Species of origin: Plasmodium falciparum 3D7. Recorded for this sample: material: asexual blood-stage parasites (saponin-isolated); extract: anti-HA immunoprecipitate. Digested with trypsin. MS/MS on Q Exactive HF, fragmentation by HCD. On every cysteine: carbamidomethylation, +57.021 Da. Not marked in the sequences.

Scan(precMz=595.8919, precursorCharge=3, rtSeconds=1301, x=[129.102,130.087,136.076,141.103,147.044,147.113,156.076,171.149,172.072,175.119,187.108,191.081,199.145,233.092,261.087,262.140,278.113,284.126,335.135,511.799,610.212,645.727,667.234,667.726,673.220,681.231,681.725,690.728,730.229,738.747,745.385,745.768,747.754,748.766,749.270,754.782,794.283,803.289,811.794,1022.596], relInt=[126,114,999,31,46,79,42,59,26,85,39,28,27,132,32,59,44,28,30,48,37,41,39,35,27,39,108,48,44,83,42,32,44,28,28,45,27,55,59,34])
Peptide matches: {"YNGVFQECCQAEDK + a potassium ion in place of a proton (+37.956 Da) (site open)": "weak, 40%"}
Fragment annotation: [(129.102, "y1-H2O"), (130.087, "y1-NH3"), (136.076, "imm. Y"), (147.113, "y1"), (172.072, "internal NG"), (261.087, "b2-NH3"), (262.140, "y2"), (278.113, "b2"), (335.135, "b3"), (667.726, "y10-H2O 2+"), (754.782, "y12 2+"), (803.289, "y13-NH3 2+")]